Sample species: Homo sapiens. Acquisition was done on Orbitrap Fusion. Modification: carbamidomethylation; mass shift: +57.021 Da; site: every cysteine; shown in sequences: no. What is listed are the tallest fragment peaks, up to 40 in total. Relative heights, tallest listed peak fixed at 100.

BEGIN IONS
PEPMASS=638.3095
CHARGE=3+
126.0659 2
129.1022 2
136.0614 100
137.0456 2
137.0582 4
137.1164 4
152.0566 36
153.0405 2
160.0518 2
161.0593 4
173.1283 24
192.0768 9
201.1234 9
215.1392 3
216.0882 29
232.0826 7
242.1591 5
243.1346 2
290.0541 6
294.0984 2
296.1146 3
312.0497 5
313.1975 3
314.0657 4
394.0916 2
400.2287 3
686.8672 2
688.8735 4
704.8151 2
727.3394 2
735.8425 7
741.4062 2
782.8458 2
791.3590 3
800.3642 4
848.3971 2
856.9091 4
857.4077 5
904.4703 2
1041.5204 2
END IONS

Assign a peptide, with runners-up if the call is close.
SLLEGQEDHYNNLSASK(+8) (0.99)

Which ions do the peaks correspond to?
137.12  y1-H2O+
173.13  a2+
201.12  b2+
242.16  y2+
313.20  y3+
400.23  y4+
727.34  y13-NH3++
735.84  y13++
741.41  y7+
791.36  y14-H2O++
800.36  y14++
848.40  y15-NH3++
856.91  y15++
857.41  y15++ 13C
904.47  y8+
1041.52  y9+

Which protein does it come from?
Keratin, type I cytoskeletal 19 (KRT19, P08727), residues 382 to 398.

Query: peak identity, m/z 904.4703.
That's y8+ at m/z 904.4703, in other words the last 8 residues (YNNLSASK), charge 1+.